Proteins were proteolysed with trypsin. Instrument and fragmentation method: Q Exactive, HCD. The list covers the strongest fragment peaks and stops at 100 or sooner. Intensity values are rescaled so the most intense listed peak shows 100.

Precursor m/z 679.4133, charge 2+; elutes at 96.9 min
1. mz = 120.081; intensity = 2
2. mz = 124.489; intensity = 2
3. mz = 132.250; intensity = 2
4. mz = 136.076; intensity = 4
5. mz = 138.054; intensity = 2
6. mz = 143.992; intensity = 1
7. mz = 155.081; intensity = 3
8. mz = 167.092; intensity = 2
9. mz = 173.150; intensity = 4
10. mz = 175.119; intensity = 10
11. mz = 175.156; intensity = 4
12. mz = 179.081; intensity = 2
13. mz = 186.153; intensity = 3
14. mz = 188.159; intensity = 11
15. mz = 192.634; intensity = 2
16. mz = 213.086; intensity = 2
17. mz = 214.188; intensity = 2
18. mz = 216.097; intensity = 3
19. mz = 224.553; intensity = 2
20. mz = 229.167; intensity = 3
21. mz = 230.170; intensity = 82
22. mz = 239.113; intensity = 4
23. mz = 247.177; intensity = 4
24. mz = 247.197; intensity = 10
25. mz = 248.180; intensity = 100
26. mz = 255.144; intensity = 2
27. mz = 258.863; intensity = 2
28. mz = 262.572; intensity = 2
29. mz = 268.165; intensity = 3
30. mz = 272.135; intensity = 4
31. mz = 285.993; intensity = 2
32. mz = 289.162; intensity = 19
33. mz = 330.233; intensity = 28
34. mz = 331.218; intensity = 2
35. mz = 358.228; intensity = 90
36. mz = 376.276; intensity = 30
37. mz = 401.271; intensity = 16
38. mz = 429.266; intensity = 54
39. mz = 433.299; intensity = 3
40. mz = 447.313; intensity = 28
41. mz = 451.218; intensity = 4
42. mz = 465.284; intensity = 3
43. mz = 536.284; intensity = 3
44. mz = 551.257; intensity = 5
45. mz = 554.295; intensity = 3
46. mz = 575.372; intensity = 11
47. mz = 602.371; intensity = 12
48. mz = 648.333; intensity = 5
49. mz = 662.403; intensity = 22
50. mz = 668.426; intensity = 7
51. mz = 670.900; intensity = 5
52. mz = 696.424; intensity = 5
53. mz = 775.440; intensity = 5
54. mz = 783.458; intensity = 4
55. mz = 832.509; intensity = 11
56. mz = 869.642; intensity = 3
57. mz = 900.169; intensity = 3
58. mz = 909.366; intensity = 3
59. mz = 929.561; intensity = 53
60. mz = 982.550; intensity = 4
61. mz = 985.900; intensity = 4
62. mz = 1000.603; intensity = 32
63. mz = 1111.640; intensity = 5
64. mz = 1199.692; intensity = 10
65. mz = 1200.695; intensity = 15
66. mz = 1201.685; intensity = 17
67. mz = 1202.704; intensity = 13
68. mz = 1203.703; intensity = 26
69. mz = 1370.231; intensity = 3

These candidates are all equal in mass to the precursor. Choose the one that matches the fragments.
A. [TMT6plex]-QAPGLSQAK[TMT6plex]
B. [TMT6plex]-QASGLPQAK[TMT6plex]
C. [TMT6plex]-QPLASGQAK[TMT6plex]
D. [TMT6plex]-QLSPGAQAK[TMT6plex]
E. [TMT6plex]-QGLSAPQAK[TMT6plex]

(A)
Matches (b and y ions) = 13 for A, 10 for B, 7 for C, 7 for D and 7 for E.

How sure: confident, 99%
Matched peaks: 155.081 [internal PG], 216.097 [internal SQ], 230.170 [whole tag], 268.165 [internal PGL], 330.233 [a_1], 358.228 [b_1], 376.276 [y_1], 401.271 [a_2], 429.266 [b_2], 447.313 [y_2], 465.284 [y_7++], 554.295 [internal PGLSQA], 575.372 [y_3], 662.403 [y_4], 668.426 [a_5], 670.900 [precursor-NH3++], 696.424 [b_5], 783.458 [b_6], 832.509 [y_6], 929.561 [y_7], 982.550 [b_8], 1000.603 [y_8]